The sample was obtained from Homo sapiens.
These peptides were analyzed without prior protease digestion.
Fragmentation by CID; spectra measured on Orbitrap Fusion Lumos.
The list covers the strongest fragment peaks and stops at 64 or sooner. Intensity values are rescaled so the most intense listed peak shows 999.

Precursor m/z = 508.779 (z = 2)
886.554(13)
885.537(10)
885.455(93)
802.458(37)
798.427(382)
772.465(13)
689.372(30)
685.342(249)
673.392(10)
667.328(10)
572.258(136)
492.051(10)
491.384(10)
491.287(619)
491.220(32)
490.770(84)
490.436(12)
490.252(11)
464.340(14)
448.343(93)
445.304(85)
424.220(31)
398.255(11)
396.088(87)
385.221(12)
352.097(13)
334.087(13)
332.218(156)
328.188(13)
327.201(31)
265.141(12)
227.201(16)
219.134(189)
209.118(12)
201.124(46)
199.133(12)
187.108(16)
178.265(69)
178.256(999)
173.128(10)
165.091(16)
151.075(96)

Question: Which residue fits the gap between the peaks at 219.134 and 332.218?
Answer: Subtraction gives 113.084, which matches the residue mass of leucine or isoleucine (L/I) (113.084).

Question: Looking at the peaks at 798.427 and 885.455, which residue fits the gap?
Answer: Here the gap is 87.028, a match for serine (S) with its residue mass of 87.032.

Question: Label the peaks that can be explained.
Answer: 187.11 a2, 201.12 y2-H2O, 219.13 y2, 328.19 b3, 332.22 y3, 445.30 y4, 572.26 b5, 667.33 b6-H2O, 685.34 b6, 689.37 y6, 798.43 b7, 802.46 y7, 885.46 b8

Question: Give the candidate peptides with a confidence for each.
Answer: DVIDEIISL
Probability correct: 0.99

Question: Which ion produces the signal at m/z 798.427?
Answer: m/z 798.427 is b7: the first 7 residues (DVIDEII), charge 1+.

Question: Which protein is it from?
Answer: Transcription factor E3 (TFE3, P19532), residues 263 to 271.

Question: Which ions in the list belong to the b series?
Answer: b3, b5, b6, b7 and b8.

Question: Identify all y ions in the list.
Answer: y2, y3, y4, y6 and y7.